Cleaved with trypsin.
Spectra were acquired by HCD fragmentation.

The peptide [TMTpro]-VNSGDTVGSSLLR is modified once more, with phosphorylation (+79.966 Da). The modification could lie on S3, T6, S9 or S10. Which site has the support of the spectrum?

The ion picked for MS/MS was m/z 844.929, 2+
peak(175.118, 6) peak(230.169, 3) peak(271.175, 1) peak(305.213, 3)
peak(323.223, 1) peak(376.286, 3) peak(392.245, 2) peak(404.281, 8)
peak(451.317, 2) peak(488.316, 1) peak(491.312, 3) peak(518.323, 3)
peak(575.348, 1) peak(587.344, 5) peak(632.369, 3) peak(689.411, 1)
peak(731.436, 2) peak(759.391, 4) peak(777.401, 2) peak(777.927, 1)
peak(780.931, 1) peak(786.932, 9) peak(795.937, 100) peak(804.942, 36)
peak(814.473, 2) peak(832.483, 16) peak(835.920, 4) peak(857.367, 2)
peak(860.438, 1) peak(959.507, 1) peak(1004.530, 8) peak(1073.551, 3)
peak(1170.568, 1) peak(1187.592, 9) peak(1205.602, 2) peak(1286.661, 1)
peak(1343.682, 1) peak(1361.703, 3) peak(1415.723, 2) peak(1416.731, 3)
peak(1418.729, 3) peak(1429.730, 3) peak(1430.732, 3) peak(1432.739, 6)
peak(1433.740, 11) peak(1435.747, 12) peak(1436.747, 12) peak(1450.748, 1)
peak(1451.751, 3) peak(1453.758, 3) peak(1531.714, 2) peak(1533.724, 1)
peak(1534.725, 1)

Ion(s) y8 at 832.483, b5 at 857.367 and y10 at 1004.530: match for S3, no match for T6. For y6 at 632.369, y8 at 832.483 and y10 at 1004.530, S3 gives a match and placement on S9 gives none. The site that agrees with y6 at 632.369, y8 at 832.483 and y10 at 1004.530 is S3 and not S10. The site is S3, that is, [TMTpro]-VNS[Phospho]GDTVGSSLLR.

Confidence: 0.99
Fragment matches:
175.118	y1
488.316	y4
575.348	y5
632.369	y6
731.436	y7
832.483	y8
1004.530	y10
404.281	b1
518.323	b2
857.367	b5
271.175	y2-NH3
814.473	y8-H2O
1073.551	y11-H3PO4
1187.592	y12-H3PO4
587.344	b3-H3PO4
759.391	b5-H3PO4
860.438	b6-H3PO4
959.507	b7-H3PO4
376.286	a1
795.937	p-H3PO4 2+
835.920	p-H2O 2+
305.213	intact tag